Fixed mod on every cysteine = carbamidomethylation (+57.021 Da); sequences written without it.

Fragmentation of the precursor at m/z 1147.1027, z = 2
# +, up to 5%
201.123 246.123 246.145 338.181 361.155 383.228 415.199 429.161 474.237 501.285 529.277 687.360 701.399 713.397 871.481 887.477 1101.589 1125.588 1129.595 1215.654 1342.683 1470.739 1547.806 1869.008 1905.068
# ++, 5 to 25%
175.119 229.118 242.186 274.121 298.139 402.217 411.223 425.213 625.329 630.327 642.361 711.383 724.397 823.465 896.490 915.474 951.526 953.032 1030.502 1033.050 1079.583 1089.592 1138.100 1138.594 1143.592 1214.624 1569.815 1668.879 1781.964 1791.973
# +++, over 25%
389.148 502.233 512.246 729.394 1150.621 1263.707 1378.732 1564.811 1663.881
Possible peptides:
1. DICIKVWDLAQQVVLSSYR: 99%
Formula: C103H165N27O30S
Mass error: -1.2 ppm
Explained intensity: 93%
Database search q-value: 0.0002
Protein match: Methylosome protein WDR77 (WDR77, Q9BQA1)
Residues: 146-164
Residues whose order the peaks leave open: none
Peaks accounted for:
- y1, 175.119
- a2, 201.123
- b2, 229.118
- int IK, 242.186
- int IC, 274.121
- y2, 338.181
- a3, 361.155
- b3, 389.148
- int CIK, 402.217
- int WDL, 415.199
- y3, 425.213
- a4, 474.237
- int CIKV, 501.285
- b4, 502.233
- y4, 512.246
- int KVWD, 529.277
- y5, 625.329
- b5, 630.327
- a6, 701.399
- b6-H2O, 711.383
- y6, 724.397
- b6, 729.394
- y7, 823.465
- y15-H2O++, 887.477
- y15++, 896.490
- b7, 915.474
- y8, 951.526
- y16++, 953.032
- b8, 1030.502
- y17++, 1033.050
- y9, 1079.583
- y18++, 1089.592
- p-H2O++, 1138.100
- p-NH3++, 1138.594
- b9, 1143.592
- y10, 1150.621
- b10, 1214.624
- y11, 1263.707
- b11, 1342.683
- y12, 1378.732
- b12, 1470.739
- y13, 1564.811
- b13, 1569.815
- y14, 1663.881
- b14, 1668.879
- b15, 1781.964
- y15, 1791.973
- b16, 1869.008
- y16, 1905.068

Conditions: Sample species: Homo sapiens. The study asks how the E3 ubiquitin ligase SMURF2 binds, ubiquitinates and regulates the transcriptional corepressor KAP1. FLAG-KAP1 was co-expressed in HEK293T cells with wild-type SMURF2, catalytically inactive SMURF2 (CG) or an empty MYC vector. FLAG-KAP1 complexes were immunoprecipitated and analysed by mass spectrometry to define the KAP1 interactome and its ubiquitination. Conditions of this sample: strain: HEK293T; material: cells; genotype: FLAG-KAP1 overexpression. Protease: trypsin. Spectra were acquired by HCD fragmentation; the instrument was Q Exactive.